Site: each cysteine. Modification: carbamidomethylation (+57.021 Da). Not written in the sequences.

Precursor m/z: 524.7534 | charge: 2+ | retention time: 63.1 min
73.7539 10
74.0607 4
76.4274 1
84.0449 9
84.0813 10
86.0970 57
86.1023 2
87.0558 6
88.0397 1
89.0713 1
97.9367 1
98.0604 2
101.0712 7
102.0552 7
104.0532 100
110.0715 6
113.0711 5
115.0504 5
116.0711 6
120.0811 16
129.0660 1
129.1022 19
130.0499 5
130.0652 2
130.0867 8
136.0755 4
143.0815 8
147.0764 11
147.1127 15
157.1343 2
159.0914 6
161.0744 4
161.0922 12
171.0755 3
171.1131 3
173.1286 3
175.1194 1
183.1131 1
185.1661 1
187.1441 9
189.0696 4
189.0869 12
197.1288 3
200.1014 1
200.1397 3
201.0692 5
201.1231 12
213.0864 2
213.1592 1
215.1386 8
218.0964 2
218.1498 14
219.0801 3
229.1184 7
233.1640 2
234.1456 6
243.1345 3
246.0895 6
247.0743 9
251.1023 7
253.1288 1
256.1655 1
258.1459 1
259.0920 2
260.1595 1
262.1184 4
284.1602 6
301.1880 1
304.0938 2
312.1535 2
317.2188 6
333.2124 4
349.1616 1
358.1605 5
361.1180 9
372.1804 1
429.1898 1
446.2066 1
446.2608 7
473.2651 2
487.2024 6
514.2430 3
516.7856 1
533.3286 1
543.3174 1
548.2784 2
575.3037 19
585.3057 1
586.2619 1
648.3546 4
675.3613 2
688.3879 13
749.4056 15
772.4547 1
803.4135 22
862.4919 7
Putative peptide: GGMDIEEVAK
Posterior probability: 99%
PTMs: none; Calculated monoisotopic mass: 1047.4907 Da; Precursor mass error: +1.5 ppm; Explained intensity: 63%; Cleavages seen: 8 of 9; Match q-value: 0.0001; Protein: Succinate--CoA ligase [GDP-forming] subunit beta, mitochondrial (NEMVEDRAFT_v1g163681, A7RX31)
Peak identities:
| m/z | ion |
|---|---|
| 147.1127 | y_1 |
| 218.1498 | y_2 |
| 317.2188 | y_3 |
| 446.2608 | y_4 |
| 575.3037 | y_5 |
| 688.3879 | y_6 |
| 803.4135 | y_7 |
| 115.0504 | b_2 |
| 246.0895 | b_3 |
| 361.1180 | b_4 |
| 129.1022 | y_1-H2O |
| 130.0867 | y_1-NH3 |
| 200.1397 | y_2-H2O |
| 201.1231 | y_2-NH3 |
| 87.0558 | a_2 |
| 218.0964 | a_3 |
| 161.0744 | internal GM-CO |
| 171.1131 | internal VA |
| 189.0696 | internal GM |
| 215.1386 | internal IE-CO |
| 219.0801 | internal MD-CO |
| 229.1184 | internal DI |
| 243.1345 | internal IE |
| 247.0743 | internal MD |
| 259.0920 | internal EE |
| 304.0938 | internal GMD |
| 358.1605 | internal DIE |
| 487.2024 | internal DIEE |
| 84.0449 | immonium E-H2O |
| 84.0813 | immonium K-NH3 |
| 86.0970 | immonium L/I |
| 88.0397 | immonium D |
| 102.0552 | immonium E |
| 104.0532 | immonium M |

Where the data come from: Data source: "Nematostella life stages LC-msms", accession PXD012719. Sample from Nematostella vectensis. Digestion: trypsin. Acquisition: HCD on Q Exactive.